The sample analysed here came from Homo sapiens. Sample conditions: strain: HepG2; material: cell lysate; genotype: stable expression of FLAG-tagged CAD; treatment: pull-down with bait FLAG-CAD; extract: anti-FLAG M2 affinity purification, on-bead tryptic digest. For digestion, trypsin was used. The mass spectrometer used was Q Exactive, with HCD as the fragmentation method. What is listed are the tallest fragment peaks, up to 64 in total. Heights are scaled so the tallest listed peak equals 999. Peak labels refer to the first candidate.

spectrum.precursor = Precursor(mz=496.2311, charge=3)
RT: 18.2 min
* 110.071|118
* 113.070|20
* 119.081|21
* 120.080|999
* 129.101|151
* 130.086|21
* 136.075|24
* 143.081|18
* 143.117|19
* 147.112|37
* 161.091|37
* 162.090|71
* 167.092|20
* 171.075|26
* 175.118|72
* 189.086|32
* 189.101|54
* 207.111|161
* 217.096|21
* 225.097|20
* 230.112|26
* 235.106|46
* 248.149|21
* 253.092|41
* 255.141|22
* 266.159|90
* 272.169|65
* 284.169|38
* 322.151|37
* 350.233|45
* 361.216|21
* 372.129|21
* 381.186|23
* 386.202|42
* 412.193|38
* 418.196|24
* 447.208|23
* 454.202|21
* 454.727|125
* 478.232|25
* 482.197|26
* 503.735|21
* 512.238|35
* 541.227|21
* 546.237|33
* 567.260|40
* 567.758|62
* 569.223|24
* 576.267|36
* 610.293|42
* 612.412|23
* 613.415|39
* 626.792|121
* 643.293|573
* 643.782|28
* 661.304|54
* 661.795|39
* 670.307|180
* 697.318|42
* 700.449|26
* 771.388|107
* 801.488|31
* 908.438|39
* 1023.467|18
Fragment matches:
110.071 imm(H)
120.080 imm(F)
161.091 internal ST-CO
171.075 internal ST-H2O
175.118 y1
189.086 internal ST
207.111 a2
217.096 b2-H2O
225.097 internal DH-CO
230.112 internal TQ
235.106 b2
253.092 internal DH
255.141 y2-NH3
266.159 internal HK
272.169 y2
322.151 y5(2+)
372.129 internal PC(cam)N
381.186 internal DHK
386.202 y6(2+)
418.196 y10(3+)
447.208 y11(3+)
454.727 y7(2+)
482.197 internal TQDH
512.238 y8(2+)
546.237 y4
567.260 y9-H2O(2+)
567.758 y9-NH3(2+)
576.267 y9(2+)
626.792 y10(2+)
643.293 y5
661.304 y11-H2O(2+)
661.795 y11-NH3(2+)
670.307 y11(2+)
771.388 y6
908.438 y7
1023.467 y8
Best candidate: FSTQDHKPC(cam)NPR [99%]
Chemical formula: C62H95N21O20S
Mass error: -4.6 ppm
Share of listed intensity explained: 78%
Bond coverage: 10 of 11
Protein match: Protein phosphatase 1B (PPM1B, O75688)
Protein positions: 164-175
Peptide ends: one end was not made by the enzyme